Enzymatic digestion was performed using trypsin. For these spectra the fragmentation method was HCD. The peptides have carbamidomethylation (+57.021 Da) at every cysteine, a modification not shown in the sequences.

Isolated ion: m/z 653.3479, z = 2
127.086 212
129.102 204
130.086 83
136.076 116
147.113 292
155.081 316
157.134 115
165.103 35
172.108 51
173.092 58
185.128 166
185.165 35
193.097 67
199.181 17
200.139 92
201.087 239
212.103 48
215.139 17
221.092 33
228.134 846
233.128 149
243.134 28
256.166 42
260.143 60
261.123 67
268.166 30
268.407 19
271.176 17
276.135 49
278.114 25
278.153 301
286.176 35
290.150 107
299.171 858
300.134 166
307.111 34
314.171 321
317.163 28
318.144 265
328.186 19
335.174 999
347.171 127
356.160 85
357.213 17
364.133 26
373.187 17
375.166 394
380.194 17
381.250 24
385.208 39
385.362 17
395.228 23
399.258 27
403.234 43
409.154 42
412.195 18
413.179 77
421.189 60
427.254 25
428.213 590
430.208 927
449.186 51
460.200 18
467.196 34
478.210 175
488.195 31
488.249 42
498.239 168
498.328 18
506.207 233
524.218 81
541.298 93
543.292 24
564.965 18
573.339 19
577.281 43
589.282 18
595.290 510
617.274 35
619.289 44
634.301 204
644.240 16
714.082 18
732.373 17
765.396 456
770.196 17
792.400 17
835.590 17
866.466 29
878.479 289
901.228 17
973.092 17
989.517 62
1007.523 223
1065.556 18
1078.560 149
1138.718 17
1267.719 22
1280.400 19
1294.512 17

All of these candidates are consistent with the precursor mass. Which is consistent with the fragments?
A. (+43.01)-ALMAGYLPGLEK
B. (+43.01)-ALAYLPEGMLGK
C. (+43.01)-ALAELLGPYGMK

It's C: (+43.01)-ALAELLGPYGMK.

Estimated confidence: confident, 99%
Assigned peaks: 127.09 (int. GP-CO), 129.10 (y(1)-H2O), 130.09 (y(1)-NH3), 136.08 (imm(Y)), 147.11 (y(1)), 155.08 (int. GP), 157.13 (int. LA-CO), 173.09 (int. AE-CO), 185.13 (int. LA), 193.10 (int. YG-CO), 200.14 (a(2)), 201.09 (int. AE), 215.14 (int. EL-CO), 221.09 (int. YG), 228.13 (b(2)), 233.13 (int. PY-CO), 243.13 (int. EL), 260.14 (y(2)-H2O), 261.12 (int. PY), 268.17 (int. LGP), 271.18 (a(3)), 278.15 (y(2)), 299.17 (b(3)), 314.17 (int. LAE), 317.16 (y(3)-H2O), 318.14 (y(3)-NH3), 335.17 (y(3)), 375.17 (int. GPYG), 381.25 (int. LLGP), 427.25 (int. LAEL), 428.21 (b(4)), 449.19 (int. PYGM), 498.24 (y(4)), 541.30 (b(5)), 595.29 (y(5)), 765.40 (y(7)), 878.48 (y(8)), 989.52 (y(9)-H2O), 1007.52 (y(9)), 1078.56 (y(10))